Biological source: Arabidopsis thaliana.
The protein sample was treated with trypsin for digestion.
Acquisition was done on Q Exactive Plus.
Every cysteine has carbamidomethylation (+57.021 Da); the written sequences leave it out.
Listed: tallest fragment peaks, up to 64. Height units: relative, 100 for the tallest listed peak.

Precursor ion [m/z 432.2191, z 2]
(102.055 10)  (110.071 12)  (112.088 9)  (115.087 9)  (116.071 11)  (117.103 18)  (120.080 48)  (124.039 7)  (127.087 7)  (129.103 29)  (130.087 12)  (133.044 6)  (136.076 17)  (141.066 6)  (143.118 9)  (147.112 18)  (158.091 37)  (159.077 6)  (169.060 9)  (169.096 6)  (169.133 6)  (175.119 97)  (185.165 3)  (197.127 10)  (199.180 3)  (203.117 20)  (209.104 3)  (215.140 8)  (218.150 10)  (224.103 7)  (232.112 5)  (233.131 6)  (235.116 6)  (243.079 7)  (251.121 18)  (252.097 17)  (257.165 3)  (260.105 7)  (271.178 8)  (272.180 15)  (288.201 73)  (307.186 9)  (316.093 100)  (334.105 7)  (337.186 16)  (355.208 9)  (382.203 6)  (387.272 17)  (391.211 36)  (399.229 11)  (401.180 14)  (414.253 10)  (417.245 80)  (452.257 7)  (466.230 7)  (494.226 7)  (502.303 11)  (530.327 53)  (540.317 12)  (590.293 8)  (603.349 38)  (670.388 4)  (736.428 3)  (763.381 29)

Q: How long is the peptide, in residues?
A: A total of 7 residues.

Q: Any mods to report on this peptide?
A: Yes (oxidation on M3).

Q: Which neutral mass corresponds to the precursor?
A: The expression (m/z − 1.00728) × 2 evaluates to 862.424 Da.

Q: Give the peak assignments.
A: y1 at 175.119 | y2 at 288.201 | y3 at 417.245 | y4 at 530.327 | b3 at 334.105 | y1-NH3 at 158.091 | y2-NH3 at 271.178 | y3-H2O at 399.229 | y6-CH4SO at 670.388 | b2-H2O at 169.060 | b3-H2O at 316.093 | a1 at 102.055 | a2 at 159.077 | Imm-R-NH3 at 112.088

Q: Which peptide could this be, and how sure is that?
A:
1. EGM[Oxidation]IELR (confidence 0.95)